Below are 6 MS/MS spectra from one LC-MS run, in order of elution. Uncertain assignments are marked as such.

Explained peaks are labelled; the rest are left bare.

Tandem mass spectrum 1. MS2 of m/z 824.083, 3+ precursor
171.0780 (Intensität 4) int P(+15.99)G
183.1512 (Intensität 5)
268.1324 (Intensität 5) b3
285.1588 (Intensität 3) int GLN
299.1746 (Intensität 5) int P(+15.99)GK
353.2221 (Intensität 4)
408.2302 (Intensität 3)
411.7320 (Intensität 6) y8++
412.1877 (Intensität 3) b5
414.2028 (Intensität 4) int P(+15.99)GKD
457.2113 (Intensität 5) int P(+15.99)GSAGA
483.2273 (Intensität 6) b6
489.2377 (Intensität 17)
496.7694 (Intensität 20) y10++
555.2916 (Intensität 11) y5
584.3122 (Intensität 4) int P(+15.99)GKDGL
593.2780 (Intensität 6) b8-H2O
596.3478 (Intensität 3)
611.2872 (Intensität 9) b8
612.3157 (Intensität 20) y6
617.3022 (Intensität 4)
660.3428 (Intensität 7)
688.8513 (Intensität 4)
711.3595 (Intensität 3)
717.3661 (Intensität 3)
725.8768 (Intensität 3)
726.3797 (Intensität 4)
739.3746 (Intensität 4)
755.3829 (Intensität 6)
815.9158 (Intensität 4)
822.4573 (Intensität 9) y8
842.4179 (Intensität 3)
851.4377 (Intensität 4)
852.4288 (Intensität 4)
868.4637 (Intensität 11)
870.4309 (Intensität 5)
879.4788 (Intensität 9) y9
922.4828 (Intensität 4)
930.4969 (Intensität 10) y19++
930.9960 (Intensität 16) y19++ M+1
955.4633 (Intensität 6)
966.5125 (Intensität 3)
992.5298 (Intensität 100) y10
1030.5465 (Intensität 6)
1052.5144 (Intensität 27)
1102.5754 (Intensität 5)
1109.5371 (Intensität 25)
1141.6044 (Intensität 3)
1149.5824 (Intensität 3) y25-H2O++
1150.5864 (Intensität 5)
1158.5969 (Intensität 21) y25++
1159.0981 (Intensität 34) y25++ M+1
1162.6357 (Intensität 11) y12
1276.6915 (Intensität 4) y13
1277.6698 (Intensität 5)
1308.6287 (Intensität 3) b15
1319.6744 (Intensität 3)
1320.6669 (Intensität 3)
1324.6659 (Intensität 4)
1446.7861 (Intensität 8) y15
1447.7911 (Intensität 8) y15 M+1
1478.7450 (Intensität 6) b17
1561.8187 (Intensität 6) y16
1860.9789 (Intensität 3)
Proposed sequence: GPP(+15.99)GSAGAP(+15.99)GKDGLNGLP(+15.99)GPIGP(+15.99)P(+15.99)GPR [30%] or GPP(+15.99)GSAGAP(+15.99)GKDGLNGLP(+15.99)GPIGPP(+15.99)GP(+15.99)R [30%]

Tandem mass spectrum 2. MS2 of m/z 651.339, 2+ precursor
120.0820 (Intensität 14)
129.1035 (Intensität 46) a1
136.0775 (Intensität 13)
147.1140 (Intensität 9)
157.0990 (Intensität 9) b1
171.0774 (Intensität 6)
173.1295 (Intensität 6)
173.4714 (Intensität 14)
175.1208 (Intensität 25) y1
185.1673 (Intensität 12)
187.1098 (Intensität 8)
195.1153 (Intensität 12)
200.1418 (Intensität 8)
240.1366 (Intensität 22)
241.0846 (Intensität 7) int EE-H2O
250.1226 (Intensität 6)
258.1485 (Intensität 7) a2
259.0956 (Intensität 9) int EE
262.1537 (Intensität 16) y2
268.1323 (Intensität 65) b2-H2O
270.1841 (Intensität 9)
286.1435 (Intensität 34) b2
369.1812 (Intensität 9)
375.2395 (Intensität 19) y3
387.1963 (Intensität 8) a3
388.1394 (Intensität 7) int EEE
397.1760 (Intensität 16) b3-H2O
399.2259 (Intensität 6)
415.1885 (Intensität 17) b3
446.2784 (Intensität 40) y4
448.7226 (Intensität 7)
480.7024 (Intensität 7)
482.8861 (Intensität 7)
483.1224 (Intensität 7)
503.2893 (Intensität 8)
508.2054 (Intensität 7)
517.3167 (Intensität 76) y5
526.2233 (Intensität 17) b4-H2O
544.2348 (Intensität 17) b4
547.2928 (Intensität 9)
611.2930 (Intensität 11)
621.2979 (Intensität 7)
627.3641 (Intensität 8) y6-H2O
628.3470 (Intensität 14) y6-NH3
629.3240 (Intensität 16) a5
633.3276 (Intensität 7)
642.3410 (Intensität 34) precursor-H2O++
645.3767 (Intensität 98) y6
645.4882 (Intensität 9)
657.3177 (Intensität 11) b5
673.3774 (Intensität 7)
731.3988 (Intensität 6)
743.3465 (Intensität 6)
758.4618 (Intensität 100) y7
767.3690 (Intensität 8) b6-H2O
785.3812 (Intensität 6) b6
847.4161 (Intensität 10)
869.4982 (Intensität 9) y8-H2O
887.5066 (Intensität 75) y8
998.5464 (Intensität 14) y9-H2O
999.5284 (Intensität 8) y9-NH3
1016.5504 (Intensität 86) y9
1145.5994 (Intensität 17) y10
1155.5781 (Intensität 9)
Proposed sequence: (+27.99)-KEEELQAALSR [75%] or K(+27.99)EEELQAALSR [15%]

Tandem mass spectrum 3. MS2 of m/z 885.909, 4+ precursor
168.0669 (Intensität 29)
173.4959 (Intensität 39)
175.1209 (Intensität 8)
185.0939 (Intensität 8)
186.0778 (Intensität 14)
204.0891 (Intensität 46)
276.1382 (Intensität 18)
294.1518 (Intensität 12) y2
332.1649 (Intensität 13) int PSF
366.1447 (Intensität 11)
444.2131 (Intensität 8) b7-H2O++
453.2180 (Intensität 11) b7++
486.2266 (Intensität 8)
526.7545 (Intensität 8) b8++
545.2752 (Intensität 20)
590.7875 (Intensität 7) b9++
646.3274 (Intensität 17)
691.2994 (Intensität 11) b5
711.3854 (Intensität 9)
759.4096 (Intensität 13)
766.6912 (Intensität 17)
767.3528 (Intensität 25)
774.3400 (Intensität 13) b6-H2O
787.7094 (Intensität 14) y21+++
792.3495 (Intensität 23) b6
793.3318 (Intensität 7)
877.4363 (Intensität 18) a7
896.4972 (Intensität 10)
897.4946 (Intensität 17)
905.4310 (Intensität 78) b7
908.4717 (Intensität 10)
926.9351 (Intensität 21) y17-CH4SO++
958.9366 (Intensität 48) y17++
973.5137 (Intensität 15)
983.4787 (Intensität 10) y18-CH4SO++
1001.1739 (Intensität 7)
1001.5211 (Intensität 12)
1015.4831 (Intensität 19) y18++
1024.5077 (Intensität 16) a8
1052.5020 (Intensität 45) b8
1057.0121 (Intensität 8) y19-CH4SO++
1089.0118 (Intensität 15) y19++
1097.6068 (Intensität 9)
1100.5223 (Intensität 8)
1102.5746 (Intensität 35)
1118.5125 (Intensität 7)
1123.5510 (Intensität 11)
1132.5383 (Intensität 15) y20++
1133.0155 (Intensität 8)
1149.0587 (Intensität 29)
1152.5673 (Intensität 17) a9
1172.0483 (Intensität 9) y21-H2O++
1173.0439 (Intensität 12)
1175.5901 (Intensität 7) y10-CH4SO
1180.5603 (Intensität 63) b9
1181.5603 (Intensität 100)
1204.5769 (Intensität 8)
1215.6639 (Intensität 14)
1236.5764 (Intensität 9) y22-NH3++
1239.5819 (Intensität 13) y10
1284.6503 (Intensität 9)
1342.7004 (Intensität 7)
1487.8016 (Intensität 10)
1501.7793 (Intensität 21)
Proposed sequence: FRC(+58.01)PETLFQPSFIGM(+31.99)ESAGIHETTYNSIM(+15.99)K [35%]

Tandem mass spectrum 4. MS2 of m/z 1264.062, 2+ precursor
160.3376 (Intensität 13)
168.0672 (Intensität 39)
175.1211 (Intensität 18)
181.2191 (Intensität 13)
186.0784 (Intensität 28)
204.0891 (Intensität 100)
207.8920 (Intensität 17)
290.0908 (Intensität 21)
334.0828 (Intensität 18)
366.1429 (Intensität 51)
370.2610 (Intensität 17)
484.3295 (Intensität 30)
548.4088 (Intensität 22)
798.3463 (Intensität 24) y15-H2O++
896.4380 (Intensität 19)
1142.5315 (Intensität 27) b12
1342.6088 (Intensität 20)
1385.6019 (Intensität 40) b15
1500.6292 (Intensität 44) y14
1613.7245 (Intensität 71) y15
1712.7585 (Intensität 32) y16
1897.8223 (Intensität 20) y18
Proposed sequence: AEGSDVANAVLDGADC(+58.01)IM(+31.99)LSGETAK [40%]

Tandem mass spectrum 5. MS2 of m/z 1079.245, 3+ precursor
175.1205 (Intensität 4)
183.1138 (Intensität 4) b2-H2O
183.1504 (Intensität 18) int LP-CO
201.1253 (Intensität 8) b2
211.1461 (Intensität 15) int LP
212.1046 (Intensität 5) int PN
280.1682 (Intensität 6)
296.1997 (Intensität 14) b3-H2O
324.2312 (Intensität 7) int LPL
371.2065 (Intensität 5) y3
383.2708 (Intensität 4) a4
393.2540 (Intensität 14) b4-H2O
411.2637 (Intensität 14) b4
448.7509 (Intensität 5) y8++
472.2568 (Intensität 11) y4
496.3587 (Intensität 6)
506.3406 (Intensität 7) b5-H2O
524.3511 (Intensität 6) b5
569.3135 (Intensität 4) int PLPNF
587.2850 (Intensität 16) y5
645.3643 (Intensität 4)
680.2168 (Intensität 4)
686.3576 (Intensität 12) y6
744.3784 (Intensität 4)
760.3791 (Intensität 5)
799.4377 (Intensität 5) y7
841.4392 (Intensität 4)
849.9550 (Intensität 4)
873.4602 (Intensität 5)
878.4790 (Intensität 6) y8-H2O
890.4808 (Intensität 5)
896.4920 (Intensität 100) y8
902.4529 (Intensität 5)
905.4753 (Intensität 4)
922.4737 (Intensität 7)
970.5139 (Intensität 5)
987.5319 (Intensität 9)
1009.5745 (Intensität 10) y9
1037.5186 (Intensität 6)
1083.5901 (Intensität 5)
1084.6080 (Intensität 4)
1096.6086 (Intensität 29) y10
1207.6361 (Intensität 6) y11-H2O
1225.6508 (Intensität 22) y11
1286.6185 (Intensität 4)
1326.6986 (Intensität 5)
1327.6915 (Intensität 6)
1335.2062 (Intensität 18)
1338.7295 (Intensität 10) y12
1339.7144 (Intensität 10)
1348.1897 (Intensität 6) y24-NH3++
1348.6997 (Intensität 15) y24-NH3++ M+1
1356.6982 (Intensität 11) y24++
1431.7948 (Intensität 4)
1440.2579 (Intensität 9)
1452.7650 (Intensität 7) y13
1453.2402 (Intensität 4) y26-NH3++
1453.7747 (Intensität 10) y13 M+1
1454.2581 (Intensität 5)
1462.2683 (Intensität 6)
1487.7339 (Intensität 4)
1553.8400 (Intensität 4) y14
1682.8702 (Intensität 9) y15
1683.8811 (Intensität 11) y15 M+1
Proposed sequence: ISLPLPNFSSLNLR(+0.98)ETNLESLPLVDTHSK [95%]
Bond coverage: 16 of 28

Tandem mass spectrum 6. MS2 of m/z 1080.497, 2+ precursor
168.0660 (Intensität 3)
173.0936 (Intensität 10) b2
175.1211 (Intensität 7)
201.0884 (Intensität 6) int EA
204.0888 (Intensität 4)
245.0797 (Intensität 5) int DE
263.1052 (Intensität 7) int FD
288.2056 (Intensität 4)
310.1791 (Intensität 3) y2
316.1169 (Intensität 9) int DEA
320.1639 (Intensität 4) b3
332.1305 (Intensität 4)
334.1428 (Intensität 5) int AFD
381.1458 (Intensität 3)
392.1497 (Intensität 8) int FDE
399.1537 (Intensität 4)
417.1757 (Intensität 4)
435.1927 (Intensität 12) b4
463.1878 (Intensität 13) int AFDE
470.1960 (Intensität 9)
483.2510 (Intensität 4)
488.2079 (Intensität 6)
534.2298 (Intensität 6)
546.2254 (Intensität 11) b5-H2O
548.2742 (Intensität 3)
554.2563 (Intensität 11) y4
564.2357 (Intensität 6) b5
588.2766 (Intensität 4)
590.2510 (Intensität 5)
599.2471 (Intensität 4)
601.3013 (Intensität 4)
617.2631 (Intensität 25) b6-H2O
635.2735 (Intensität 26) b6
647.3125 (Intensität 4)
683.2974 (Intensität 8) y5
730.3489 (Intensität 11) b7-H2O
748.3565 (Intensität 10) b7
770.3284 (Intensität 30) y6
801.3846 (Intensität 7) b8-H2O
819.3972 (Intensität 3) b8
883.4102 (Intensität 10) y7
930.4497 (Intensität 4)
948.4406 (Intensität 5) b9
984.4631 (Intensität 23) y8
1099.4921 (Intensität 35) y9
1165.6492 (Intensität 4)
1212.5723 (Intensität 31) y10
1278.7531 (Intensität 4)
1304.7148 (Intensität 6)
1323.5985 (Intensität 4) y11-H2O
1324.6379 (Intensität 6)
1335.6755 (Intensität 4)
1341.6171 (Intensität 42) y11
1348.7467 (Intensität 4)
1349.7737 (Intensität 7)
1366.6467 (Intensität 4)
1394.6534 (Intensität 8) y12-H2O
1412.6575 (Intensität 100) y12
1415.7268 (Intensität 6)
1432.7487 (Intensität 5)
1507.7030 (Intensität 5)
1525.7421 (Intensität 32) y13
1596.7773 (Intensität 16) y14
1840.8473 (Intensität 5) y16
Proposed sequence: TAFDEAIAELDTLSEES(+27.99)YK [85%]
Bond coverage: 15 of 18

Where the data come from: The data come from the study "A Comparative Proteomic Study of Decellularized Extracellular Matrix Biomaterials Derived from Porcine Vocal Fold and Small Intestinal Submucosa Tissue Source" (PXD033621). Species: Sus scrofa. The study compares the proteomes of decellularized extracellular matrix (dECM) biomaterials from two porcine tissue sources. Native vocal fold tissue, vocal fold dECM, and a commercial small intestinal submucosa dECM were each analysed in six runs. Recorded for this sample: material: small intestinal submucosa; treatment: decellularized (commercial). Digestion of the proteins employed trypsin. Note that the instrument was Orbitrap Fusion.